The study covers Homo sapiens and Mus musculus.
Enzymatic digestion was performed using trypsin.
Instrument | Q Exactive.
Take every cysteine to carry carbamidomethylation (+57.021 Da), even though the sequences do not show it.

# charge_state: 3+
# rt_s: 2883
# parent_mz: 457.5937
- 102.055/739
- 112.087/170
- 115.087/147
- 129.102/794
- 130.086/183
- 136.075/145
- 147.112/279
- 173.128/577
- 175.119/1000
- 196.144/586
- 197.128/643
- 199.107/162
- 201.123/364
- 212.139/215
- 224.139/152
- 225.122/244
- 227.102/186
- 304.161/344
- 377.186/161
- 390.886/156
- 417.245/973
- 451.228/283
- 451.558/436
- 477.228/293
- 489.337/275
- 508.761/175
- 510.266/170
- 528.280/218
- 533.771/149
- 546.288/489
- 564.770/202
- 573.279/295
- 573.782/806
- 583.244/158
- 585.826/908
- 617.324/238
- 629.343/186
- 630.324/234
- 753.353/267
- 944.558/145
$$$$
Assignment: LSPENNQVLTKK [90%]
Formula: C59H103N17O20 | Calculated monoisotopic mass: 1369.7565 Da | Precursor mass error: +2.0 ppm | Bonds covered: 5 of 11 | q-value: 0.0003 | Observed mass: 1369.759 Da
Explained peaks: imm. E at 102.055 | y1-H2O at 129.102 | y1-NH3 at 130.086 | y1 at 147.112 | a2 at 173.128 | b2 at 201.123 | y10+++ at 390.886 | y4 at 489.337 | internal PENNQ at 583.244 | y10++ at 585.826 | y11++ at 629.343 | y8 at 944.558